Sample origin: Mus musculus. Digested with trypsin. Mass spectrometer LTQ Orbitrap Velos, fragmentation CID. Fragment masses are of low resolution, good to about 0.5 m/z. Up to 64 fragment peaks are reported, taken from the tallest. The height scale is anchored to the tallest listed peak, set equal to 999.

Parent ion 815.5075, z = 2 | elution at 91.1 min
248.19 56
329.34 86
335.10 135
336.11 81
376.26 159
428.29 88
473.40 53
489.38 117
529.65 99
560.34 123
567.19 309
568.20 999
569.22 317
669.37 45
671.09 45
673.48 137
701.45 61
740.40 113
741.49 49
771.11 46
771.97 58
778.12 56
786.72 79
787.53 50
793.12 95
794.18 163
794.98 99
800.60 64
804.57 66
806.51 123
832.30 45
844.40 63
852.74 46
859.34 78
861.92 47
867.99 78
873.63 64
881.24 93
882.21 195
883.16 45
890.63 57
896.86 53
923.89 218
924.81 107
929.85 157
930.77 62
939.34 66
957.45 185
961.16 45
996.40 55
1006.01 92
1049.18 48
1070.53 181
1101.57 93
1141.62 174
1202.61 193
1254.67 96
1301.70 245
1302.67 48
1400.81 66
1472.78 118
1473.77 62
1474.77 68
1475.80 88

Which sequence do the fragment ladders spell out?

The precursor at m/z 815.5075, charge 2+, has a neutral mass of 1629.000 Da.

y ladder as read from the C-terminus, with water plus a proton (19.018) as the base:
y1 376.26: +357.24 = K(+229.16)
y2 489.38: +113.12 = L/I
y3 560.34: +70.96 = A
y4 673.48: +113.14 = L/I
y6 873.63: +200.15 = a mass that would fit A + E, or L/I + S, or T + V
y7 1101.57: +227.94 = C(+125.05)
y8 1202.61: +101.04 = T
y9 1301.70: +99.09 = V
MH+ minus the last y ion: 328.31 = V with the terminal +229.16

Series: b; read from: N-terminus; start: a proton (1.007):
b1 329.34: +328.33 = V with the terminal +229.16
b2 428.29: +98.95 = V
b 844.40: +416.11 = an unresolved gap
b 957.45: +113.05 = L/I
b 1070.53: +113.08 = L/I
b 1141.62: +71.09 = A
b 1254.67: +113.05 = L/I
Subtracting water and the last b ion from MH+: 357.33 = K(+229.16)

Joining the ladders at b 844.40 and y 873.63: 87.01 = S

Answer: the peptide is (+229.16)-VVTC(+125.05)SLLALK(+229.16), with calculated mass 1628.994 Da. Telling L from I takes more than these masses.

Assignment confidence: firm
Fragment annotation: y9 at 1301.70; y8 at 1202.61; b6 at 957.45; b7 at 1070.53; b8 at 1141.62; y1 at 376.26; y4 at 673.48; precursor-H2O++ at 806.51; y3 at 560.34; y2 at 489.38; b9 at 1254.67; y7 at 1101.57; b2 at 428.29; b1 at 329.34; b6-H2O at 939.34; y6 at 873.63; b5 at 844.40; y9 isotope at 1302.67